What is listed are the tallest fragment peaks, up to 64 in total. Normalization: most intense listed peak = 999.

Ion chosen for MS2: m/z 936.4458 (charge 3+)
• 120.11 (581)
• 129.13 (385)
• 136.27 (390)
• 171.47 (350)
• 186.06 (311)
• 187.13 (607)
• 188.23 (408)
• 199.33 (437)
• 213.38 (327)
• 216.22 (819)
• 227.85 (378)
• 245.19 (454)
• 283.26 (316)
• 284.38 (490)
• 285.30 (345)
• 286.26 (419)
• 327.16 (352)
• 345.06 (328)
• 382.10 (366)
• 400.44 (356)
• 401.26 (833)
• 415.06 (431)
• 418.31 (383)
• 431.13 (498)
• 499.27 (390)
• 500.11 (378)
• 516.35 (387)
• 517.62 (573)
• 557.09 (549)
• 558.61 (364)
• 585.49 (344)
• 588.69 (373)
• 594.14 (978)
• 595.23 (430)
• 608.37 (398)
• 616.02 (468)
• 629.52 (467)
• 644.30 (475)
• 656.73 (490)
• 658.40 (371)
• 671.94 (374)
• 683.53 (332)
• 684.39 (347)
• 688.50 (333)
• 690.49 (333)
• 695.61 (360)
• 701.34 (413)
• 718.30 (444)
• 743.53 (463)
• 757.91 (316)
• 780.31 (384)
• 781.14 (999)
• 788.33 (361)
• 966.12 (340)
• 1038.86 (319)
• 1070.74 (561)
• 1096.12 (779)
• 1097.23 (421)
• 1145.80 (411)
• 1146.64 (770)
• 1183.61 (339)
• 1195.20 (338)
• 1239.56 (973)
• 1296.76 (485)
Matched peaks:
mz,ion
284.38,y2 +HK
431.13,y3 +F
594.14,y4 +Y
966.12,y17²⁺
1096.12,y19²⁺ +IF
1145.80,y20²⁺ +V
1195.20,y21²⁺ +V
129.13,y1-H2O
216.22,b2 or y3²⁺
120.11,F immonium
136.27,Y immonium
595.23,y4 iso1
Interpretation: NTDSVVIFSGEGSDELTQGYIYFHK isolated at M+1
P(correct): 90%
Calculated monoisotopic mass: 2805.3134 Da; Backbone bonds with an ion: 7 of 24; Precursor neutral mass: 2806.316 Da (M+1 peak); Order not shown by the fragments: N1-S4, I7-F8, S9-I21, H24-K25

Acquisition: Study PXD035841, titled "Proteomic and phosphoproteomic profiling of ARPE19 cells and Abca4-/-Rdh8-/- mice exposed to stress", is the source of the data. Species listed for the study: Homo sapiens and Mus musculus. Cleaved with trypsin. Mass spectrometer Orbitrap Fusion Lumos, fragmentation HCD. Low-resolution MS/MS; allow 0.5 m/z on fragment masses.